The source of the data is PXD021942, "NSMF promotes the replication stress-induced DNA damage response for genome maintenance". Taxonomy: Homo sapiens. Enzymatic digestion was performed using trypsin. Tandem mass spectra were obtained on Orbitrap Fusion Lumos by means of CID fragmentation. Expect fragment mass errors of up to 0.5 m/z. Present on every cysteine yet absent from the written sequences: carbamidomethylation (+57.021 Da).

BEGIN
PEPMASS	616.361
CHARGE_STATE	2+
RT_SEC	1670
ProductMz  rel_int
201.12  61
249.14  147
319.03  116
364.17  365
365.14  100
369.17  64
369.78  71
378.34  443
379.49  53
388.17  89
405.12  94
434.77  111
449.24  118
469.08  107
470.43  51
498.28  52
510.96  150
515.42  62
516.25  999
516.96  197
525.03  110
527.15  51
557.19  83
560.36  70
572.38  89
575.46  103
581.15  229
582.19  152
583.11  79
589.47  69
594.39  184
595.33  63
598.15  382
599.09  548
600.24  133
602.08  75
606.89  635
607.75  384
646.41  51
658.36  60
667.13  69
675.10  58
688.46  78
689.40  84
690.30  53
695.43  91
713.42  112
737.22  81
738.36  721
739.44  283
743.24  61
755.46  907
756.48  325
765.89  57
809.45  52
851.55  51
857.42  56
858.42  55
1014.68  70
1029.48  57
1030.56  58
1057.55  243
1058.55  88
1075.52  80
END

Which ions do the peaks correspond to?
y4	557.19
y5	658.36
y6	755.46
y6²⁺	378.34
y7²⁺	434.77
y8²⁺	516.25
y9²⁺	581.15
b2	201.12
b3	364.17
b9	1057.55
y7-NH3	851.55
y8-NH3	1014.68
a4	449.24
precursor-H2O²⁺	606.89
b3 iso1	365.14
y6 iso1	756.48
b9 iso1	1058.55

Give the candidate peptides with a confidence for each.
AEYIPTIIRR - 99%

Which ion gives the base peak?
The peak at m/z 516.25 is y8²⁺: the last 8 residues (YIPTIIRR), charge 2+.

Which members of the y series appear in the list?
y4, y5, y6, y7, y8 and y9.

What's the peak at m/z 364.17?
The m/z 364.17 peak is b3, meaning the first 3 residues (AEY), charge 1+.

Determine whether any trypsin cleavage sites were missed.
Yes; the enzyme missed 1, after R9.